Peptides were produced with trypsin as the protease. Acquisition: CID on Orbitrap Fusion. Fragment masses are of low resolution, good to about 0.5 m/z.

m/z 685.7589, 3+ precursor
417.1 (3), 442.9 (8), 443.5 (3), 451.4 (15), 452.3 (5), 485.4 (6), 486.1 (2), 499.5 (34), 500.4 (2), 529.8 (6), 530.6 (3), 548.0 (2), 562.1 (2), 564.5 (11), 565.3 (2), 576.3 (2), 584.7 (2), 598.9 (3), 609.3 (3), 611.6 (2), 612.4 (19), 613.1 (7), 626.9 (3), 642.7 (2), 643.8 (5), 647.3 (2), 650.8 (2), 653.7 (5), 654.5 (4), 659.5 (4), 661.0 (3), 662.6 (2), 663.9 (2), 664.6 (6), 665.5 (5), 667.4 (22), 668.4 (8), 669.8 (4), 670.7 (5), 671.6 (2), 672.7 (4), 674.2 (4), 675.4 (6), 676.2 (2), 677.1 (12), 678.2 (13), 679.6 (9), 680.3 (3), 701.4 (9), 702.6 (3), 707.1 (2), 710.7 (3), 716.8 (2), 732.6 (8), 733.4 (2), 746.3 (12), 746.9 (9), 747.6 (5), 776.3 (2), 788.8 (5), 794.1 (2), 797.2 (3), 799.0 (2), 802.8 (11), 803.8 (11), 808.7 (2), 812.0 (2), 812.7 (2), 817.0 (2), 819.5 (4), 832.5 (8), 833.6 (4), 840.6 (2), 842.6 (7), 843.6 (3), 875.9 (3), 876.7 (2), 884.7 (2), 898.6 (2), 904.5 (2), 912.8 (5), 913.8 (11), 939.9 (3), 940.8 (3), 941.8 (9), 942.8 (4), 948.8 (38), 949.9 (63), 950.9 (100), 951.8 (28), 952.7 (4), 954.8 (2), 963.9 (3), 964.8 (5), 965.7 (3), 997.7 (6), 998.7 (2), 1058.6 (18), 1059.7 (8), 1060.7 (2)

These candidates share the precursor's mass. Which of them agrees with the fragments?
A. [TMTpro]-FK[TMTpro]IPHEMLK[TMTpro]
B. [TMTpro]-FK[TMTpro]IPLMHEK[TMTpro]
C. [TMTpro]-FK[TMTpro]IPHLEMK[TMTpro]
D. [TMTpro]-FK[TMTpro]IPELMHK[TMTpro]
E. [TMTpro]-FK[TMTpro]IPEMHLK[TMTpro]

The answer is E.

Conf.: 0.99
Ion assignments: {"b(2)(2+)": 442.9, "y(1)": 451.4, "b(3)(2+)": 499.5, "y(2)": 564.5, "y(2) M+1": 565.3, "b(5)(2+)": 612.4, "b(6)(2+)": 678.2, "y(3)": 701.4, "b(7)(2+)": 746.3, "y(8)(2+) or b(8)(2+)": 802.8, "y(4)": 832.5, "y(4) M+1": 833.6, "b(3)": 997.7, "b(3) M+1": 998.7, "y(6)": 1058.6, "y(6) M+1": 1059.7}